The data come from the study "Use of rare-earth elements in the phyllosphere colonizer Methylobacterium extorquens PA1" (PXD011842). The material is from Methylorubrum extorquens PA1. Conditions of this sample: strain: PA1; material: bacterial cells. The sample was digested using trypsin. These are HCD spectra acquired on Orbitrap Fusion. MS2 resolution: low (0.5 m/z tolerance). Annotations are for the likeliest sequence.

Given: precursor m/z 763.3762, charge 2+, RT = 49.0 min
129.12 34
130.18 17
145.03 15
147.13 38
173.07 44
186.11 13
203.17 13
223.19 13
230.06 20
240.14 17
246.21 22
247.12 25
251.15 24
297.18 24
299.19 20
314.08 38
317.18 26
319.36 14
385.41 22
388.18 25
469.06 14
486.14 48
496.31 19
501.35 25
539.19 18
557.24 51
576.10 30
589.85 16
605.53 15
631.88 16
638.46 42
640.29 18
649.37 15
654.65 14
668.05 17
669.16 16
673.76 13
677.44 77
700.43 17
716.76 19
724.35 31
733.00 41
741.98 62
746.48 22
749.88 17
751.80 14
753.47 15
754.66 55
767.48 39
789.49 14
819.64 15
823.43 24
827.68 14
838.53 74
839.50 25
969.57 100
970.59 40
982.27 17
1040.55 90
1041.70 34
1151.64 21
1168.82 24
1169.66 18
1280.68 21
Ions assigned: 147.13 [y1 +K], 246.21 [y2 +V], 317.18 [y3 +A], 388.18 [y4 +A], 501.35 [y5 +L], 638.46 [y6 +H], 767.48 [y7 +E], 838.53 [y8 +A], 969.57 [y9 +M], 1040.55 [y10 +A], 677.44 [y13 2+ +GQQ], 173.07 [b1 +[Carbamyl]-E], 230.06 [b2 +G], 486.14 [b4 +QQ], 557.24 [b5 +A], 1280.68 [b12], 129.12 [y1-H2O], 299.19 [y3-H2O], 1151.64 [y11-NH3], 539.19 [b5-H2O], 145.03 [a1], 754.66 [p-H2O 2+], 839.50 [y8 13C], 970.59 [y9 13C], 1041.70 [y10 13C]
Candidate sequences:
  [Carbamyl]-EGQQAMAEHLAAVK (probable, 90%)
Mods: carbamylation on the N-terminus
Calculated monoisotopic mass: 1524.7355 Da
Error: +1.6 ppm
Share of listed intensity explained: 56%
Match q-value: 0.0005
Protein: Uncharacterized protein (BK022_20080, A0A1S1P2M0)
Species: Methylorubrum extorquens
Observed mass: 1524.738 Da
Order not fixed by the main ion series: none